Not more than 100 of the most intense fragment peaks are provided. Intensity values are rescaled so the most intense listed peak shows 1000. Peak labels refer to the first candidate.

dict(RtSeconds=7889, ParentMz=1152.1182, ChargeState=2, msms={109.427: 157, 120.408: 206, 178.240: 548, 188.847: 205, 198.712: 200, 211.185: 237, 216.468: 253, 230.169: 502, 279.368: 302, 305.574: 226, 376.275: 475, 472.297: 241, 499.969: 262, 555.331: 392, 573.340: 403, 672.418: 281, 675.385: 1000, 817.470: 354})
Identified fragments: 376.275: y1 +K[TMT6plex]; 675.385: y4 +PSD; 817.470: y6 +AA; 472.297: b2 +[TMT6plex]-IE; 573.340: b3 +T; 672.418: b4 +V; 555.331: b3-H2O; 230.169: tag ion
Sequence: [TMT6plex]-IETVNESWNALAAPSDK[TMT6plex] - 90%
PTMs: a TMT 6/10/11-plex tag on the N-terminus and a TMT 6/10/11-plex tag on K17; Formula: C96[13C]8H165N23[15N]2O33; From protein: Iron-responsive element-binding protein 1 (ACO1, A0ABI7X6T6); Location: 649-665

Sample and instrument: The specimen is from Felis catus. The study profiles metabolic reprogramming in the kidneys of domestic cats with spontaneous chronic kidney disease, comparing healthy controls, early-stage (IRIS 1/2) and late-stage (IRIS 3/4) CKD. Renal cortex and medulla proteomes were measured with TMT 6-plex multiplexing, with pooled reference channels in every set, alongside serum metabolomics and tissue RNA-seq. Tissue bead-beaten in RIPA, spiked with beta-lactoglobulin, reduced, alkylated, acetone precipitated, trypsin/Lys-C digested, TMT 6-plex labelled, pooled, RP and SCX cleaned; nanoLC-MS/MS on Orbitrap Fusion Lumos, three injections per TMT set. Sample conditions: material: kidney cortex. Cleavage enzyme: trypsin. The spectra were recorded on Orbitrap Fusion Lumos.